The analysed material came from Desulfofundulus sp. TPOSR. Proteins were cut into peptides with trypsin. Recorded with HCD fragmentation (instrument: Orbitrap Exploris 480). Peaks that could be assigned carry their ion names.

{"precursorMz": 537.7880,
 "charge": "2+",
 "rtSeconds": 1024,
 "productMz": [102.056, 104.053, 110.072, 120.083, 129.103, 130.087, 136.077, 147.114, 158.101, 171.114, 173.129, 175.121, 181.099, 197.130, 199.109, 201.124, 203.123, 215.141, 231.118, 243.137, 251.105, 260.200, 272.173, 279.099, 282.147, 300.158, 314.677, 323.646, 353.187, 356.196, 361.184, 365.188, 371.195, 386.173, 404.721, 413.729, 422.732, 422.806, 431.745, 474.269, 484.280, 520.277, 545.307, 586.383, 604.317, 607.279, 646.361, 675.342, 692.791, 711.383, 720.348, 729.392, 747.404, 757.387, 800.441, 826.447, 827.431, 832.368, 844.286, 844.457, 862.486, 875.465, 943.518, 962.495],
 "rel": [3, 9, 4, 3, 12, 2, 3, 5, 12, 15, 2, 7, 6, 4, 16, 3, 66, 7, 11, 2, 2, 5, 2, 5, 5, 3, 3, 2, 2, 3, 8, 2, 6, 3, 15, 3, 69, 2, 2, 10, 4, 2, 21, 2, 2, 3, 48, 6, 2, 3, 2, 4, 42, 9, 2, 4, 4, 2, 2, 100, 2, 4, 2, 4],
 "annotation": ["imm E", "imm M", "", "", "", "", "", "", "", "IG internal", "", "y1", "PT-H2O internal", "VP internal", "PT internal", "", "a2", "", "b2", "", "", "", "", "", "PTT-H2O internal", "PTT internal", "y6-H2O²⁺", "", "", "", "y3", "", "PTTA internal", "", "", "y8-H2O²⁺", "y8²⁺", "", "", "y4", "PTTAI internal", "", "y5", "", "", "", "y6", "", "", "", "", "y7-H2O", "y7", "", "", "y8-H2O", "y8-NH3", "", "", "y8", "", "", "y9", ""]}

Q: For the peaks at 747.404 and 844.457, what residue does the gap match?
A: gap=97.053; residue=proline (P); residue mass=97.053

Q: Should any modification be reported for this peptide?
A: Negative.

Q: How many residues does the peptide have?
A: Peptide length = 10 residues.

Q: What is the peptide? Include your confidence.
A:
1. MVPTTAIGER, secure

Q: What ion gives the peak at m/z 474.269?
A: The ion observed at m/z 474.269 is y4. It represents the last 4 residues (IGER), charge 1+.

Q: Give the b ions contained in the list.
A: b2.

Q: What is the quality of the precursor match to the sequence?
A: Compared with the calculated m/z (537.7842), the error amounts to +7.0 ppm.

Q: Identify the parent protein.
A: Hydrogenase iron-sulfur subunit (GFC01_09860, A0A6N7IR94, Desulfofundulus thermobenzoicus), residues 405 to 414; number of other genes with the same peptide: 1.